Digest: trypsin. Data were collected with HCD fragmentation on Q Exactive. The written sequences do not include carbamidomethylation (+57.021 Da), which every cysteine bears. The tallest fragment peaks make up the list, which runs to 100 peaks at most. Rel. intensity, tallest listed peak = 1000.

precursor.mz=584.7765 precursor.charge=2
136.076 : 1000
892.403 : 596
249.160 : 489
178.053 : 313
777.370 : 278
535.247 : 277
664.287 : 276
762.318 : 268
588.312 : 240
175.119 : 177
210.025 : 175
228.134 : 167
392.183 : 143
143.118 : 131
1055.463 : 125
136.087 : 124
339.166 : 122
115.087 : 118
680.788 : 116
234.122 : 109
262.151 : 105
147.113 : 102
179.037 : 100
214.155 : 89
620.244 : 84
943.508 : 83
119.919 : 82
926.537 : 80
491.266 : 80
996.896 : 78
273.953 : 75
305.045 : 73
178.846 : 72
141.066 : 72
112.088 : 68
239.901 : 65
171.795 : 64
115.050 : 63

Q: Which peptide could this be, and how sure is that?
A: LYDLESGESR, firm

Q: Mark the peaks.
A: immonium Y at 136.076; y_8 at 892.403; a_2 at 249.160; y_7 at 777.370; y_5 at 535.247; y_6 at 664.287; y_1 at 175.119; b_3 at 392.183; y_9 at 1055.463; y_2 at 262.151; immonium R-NH3 at 112.088

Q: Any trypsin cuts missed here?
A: The peptide contains none.

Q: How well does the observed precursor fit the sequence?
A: Calc. m/z 584.7777, error -2.0 ppm.

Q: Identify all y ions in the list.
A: y1, y2, y5, y6, y7, y8 and y9.

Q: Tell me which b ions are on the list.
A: b3.